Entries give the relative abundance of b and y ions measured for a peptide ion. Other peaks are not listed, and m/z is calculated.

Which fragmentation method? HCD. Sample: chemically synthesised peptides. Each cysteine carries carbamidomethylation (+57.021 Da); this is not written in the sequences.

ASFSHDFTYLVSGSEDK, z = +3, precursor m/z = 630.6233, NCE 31
<pre>
147.113 : 0.468 (y1)
159.076 : 0.097 (b2)
262.140 : 0.516 (y2)
323.135 : 0.008 (b6++)
391.182 : 0.108 (y3)
447.193 : 0.165 (b8++)
478.214 : 0.188 (y4)
528.725 : 0.024 (b9++)
530.236 : 0.087 (b5)
535.236 : 0.431 (y5)
622.268 : 1.000 (y6)
645.263 : 0.096 (b6)
721.336 : 0.674 (y7)
749.346 : 0.030 (y13++)
750.344 : 0.017 (b14++)
792.331 : 0.121 (b7)
834.420 : 0.267 (y8)
866.397 : 0.067 (y15++)
893.379 : 0.237 (b8)
997.484 : 0.299 (y9)
1056.442 : 0.328 (b9)
1098.531 : 0.162 (y10)
1169.526 : 0.178 (b10)
</pre>

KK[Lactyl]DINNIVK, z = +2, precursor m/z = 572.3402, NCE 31
<pre>
147.113 : 1.000 (y1)
246.181 : 0.300 (y2)
279.168 : 0.009 (b4++)
329.218 : 0.109 (b2)
336.190 : 0.015 (b5++)
393.211 : 0.165 (b6++)
408.235 : 0.128 (y7++)
444.245 : 0.172 (b3)
473.308 : 0.007 (y4)
508.293 : 0.058 (y8++)
557.329 : 0.130 (b4)
587.351 : 0.025 (y5)
671.372 : 0.194 (b5)
700.435 : 0.019 (y6)
785.415 : 0.257 (b6)
815.462 : 0.195 (y7)
898.499 : 0.241 (b7)
997.568 : 0.085 (b8)
1015.578 : 0.214 (y8)
</pre>

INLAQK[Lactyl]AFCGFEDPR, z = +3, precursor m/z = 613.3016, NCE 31
<pre>
175.119 : 0.067 (y1)
228.134 : 0.160 (b2)
272.172 : 1.000 (y2)
332.158 : 0.013 (y5++)
341.218 : 0.057 (b3)
370.719 : 0.079 (b6++)
387.199 : 0.021 (y3)
406.237 : 0.009 (b7++)
412.255 : 0.038 (b4)
516.241 : 0.024 (y4)
540.314 : 0.031 (b5)
663.310 : 0.045 (y5)
720.331 : 0.163 (y6)
740.430 : 0.061 (b6)
811.467 : 0.052 (b7)
958.536 : 0.015 (b8)
1118.566 : 0.001 (b9)
1175.588 : 0.001 (b10)
</pre>

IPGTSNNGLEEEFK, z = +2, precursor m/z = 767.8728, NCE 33
<pre>
147.113 : 0.337 (y1)
211.144 : 0.056 (b2)
294.181 : 0.306 (y2)
369.213 : 0.064 (b4)
423.224 : 0.065 (y3)
552.266 : 0.110 (y4)
662.804 : 0.053 (y12++)
681.309 : 0.106 (y5)
711.331 : 1.000 (y13++)
851.415 : 0.158 (y7)
854.437 : 0.050 (b9)
965.457 : 0.129 (y8)
1079.500 : 0.108 (y9)
1112.522 : 0.041 (b11)
1166.532 : 0.173 (y10)
1267.580 : 0.086 (y11)
1324.602 : 0.312 (y12)
1421.654 : 0.121 (y13)
</pre>

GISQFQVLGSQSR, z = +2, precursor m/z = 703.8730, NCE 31
<pre>
171.113 : 0.546 (b2)
175.119 : 0.739 (y1)
258.145 : 0.246 (b3)
386.203 : 0.072 (b4)
390.210 : 0.080 (y3)
477.242 : 0.234 (y4)
511.275 : 0.022 (y9++)
533.272 : 0.093 (b5)
534.263 : 1.000 (y5)
575.304 : 0.121 (y10++)
647.347 : 0.983 (y6)
746.416 : 0.441 (y7)
760.399 : 0.147 (b7)
874.474 : 0.438 (y8)
1017.536 : 0.035 (b10)
1021.543 : 0.600 (y9)
1149.601 : 0.017 (y10)
1236.633 : 0.115 (y11)
</pre>

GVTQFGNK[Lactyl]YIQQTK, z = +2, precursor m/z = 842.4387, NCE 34
<pre>
147.113 : 0.175 (y1)
157.097 : 0.429 (b2)
248.160 : 0.338 (y2)
258.145 : 0.247 (b3)
376.219 : 0.383 (y3)
386.203 : 0.069 (b4)
504.278 : 0.643 (y4)
533.272 : 0.099 (b5)
617.362 : 0.579 (y5)
649.841 : 0.060 (y10++)
780.425 : 0.639 (y6)
904.452 : 0.097 (b8)
980.541 : 0.305 (y7)
1094.584 : 0.210 (y8)
1151.605 : 1.000 (y9)
1298.674 : 0.615 (y10)
1426.733 : 0.076 (y11)
1527.780 : 0.055 (y12)
</pre>

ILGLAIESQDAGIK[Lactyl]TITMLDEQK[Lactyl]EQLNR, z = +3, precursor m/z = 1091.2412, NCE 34
<pre>
175.119 : 0.493 (y1)
227.175 : 0.133 (b2)
284.197 : 0.354 (b3)
289.162 : 0.386 (y2)
402.246 : 0.339 (y3)
468.318 : 0.210 (b5)
530.305 : 0.416 (y4)
581.402 : 0.113 (b6)
659.347 : 0.359 (y5)
859.463 : 0.361 (y6)
987.522 : 0.324 (y7)
1116.564 : 0.482 (y8)
1116.581 : 0.482 (y18++)
1168.621 : 0.229 (b12)
1231.591 : 1.000 (y9)
1281.705 : 0.231 (b13)
1344.675 : 0.513 (y10)
1475.716 : 0.229 (y11)
1576.764 : 0.592 (y12)
1790.895 : 0.103 (y14)
</pre>